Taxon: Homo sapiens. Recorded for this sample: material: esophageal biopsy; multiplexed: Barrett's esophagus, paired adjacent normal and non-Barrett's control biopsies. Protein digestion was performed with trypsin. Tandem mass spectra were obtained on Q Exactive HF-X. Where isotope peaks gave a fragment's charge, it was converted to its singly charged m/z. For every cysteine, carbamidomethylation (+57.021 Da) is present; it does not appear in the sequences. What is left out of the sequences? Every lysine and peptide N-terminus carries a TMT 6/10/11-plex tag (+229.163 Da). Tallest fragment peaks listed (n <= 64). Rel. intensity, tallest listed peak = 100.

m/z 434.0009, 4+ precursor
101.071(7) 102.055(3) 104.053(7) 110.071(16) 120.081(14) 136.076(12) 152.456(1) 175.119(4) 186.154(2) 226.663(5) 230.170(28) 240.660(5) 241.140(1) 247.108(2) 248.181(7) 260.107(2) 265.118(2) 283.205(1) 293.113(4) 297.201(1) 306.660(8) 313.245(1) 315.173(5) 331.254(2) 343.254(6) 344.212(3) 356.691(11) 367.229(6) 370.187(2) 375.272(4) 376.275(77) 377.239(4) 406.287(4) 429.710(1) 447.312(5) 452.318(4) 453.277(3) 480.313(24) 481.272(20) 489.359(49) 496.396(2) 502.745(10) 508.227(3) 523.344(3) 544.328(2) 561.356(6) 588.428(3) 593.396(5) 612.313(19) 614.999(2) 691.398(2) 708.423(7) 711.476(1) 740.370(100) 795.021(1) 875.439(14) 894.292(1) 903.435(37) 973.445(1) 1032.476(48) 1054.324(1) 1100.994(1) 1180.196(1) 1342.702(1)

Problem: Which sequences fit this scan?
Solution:
1) NHMQYEIVIK | 0.99

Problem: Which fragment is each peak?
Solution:
mz,ion
376.28,y1
489.36,y2
588.43,y3
344.21,b1
481.27,b2
241.14,b2++
612.31,b3
306.66,b3++
740.37,b4
903.44,b5
1032.48,b6
508.23,b6-NH3++
453.28,a2
875.44,a5
260.11,internal MQ
265.12,internal YE-CO
293.11,internal YE
101.07,imm Q
102.06,imm E
104.05,imm M
110.07,imm H
136.08,imm Y
230.17,tag ion

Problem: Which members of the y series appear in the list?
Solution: y1, y2 and y3.

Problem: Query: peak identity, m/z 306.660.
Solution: For m/z 306.660, the assignment is b3++: the first 3 residues (NHM), charge 2+.

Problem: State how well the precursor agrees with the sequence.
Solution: Referenced to the computed m/z of 434.0010, the error is -0.2 ppm.

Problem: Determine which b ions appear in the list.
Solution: b1, b2, b3, b4, b5 and b6.